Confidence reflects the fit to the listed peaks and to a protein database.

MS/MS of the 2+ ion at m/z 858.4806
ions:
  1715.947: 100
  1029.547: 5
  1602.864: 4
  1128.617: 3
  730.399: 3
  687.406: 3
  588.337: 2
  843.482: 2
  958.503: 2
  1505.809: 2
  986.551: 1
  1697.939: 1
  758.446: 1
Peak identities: y7 (730.399) | y8 +I (843.482) | y9 +D (958.503) | y10 +A (1029.547) | y11 +V (1128.617) | y13 +YK[hydroxyisobutyryl] (1505.809) | y14 +P (1602.864) | b4 (588.337) | b5 +V (687.406) | b6 +A (758.446) | b8 +DI (986.551) | precursor (1715.947)
Likeliest peptide: LPYK[hydroxyisobutyryl]VADIGLAAWGR, 85%
Intensity explained: 99%
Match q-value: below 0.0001

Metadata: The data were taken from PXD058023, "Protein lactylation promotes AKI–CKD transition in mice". organism=Mus musculus. Recorded for this sample: material: kidney. Peptides were produced with trypsin as the protease. Acquisition instrument: timsTOF Pro. Where isotope peaks gave a fragment's charge, it was converted to its singly charged m/z.